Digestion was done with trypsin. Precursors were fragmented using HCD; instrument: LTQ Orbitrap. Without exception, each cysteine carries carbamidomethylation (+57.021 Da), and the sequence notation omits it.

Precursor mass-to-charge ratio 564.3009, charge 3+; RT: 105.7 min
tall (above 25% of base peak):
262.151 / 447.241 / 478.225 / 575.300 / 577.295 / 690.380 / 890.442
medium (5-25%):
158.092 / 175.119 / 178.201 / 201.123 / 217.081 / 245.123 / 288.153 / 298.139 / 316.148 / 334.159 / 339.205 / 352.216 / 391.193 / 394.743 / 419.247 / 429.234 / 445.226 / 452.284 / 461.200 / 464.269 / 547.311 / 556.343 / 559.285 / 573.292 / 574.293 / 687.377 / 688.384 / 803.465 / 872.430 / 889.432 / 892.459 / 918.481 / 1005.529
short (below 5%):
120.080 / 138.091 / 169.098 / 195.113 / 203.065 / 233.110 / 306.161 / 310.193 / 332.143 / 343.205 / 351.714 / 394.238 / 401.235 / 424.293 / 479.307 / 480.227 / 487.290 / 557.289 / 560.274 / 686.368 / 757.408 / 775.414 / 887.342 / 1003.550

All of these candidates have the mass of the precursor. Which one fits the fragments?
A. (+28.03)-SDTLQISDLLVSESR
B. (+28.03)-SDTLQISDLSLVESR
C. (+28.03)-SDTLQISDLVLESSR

A; (+28.03)-SDTLQISDLLVSESR. b and y ions matched: 13 for A, 11 for B and 11 for C.

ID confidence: highly likely, 90%
Ion assignments:
577.295,y5
478.225,y4
690.380,y6
262.151,y2
175.119,y1
573.292,b5
918.481,y8
803.465,y7
429.234,int ISDL
245.123,y2-17
1005.529,y9
391.193,y3
559.285,y5-18
316.148,int ISD
445.226,b4
298.139,int ISD-18
201.123,int IS
158.092,y1-17
461.200,y4-17
217.081,int DT
332.143,b3
560.274,y5-17
203.065,int SD
686.368,b6